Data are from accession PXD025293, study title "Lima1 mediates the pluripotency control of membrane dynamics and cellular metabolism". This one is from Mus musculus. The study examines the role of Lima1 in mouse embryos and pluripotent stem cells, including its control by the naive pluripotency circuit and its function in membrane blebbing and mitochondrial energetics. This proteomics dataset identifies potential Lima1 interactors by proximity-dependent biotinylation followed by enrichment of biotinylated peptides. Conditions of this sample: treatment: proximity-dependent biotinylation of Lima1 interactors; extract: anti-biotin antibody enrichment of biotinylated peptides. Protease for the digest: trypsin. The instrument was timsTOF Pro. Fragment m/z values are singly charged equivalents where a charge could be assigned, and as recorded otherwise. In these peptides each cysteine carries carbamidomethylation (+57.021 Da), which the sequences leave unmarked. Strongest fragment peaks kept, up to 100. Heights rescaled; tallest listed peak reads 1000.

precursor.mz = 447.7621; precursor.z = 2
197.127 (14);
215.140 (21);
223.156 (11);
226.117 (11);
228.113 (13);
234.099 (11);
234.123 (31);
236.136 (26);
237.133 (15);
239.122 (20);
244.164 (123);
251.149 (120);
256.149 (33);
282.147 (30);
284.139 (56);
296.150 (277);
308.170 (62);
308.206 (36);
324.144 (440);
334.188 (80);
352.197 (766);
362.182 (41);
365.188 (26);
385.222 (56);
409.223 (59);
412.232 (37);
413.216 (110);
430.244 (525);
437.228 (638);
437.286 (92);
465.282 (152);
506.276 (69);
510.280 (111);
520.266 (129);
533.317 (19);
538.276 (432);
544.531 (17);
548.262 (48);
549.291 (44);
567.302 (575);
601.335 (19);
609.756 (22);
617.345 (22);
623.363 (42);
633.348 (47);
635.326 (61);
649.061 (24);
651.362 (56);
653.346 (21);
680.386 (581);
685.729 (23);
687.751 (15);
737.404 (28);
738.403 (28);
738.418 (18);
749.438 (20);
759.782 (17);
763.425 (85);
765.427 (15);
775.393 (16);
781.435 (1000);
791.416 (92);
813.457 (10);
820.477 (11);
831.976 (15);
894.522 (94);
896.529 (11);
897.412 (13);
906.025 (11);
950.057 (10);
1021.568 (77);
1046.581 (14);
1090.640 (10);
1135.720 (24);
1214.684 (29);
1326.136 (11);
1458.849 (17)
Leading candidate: LTLHWPK (confidence 99%)
Modified residues: none; Error: -3.0 ppm; Cleavages seen: 5 of 6; From protein: Gem-associated protein 5 (Gemin5, Q8BX17); Residues: 287-293; Peptide ends: one end was not made by the enzyme; Residues whose order the peaks leave open: P6-K7
Marked peaks: 244.16 is y(2); 430.24 is y(3); 567.30 is y(4); 680.39 is y(5); 781.44 is y(6); 215.14 is b(2); 465.28 is b(4); 651.36 is b(5); 412.23 is y(3)-H2O; 413.22 is y(3)-NH3; 549.29 is y(4)-H2O; 763.43 is y(6)-H2O; 197.13 is b(2)-H2O; 633.35 is b(5)-H2O; 437.29 is a(4); 623.36 is a(5); 894.52 is prec; 223.16 is int LH-CO; 251.15 is int LH; 284.14 is int WP; 296.15 is int HW-CO; 324.14 is int HW; 334.19 is int TLH-H2O; 352.20 is int TLH; 437.23 is int LHW; 538.28 is int TLHW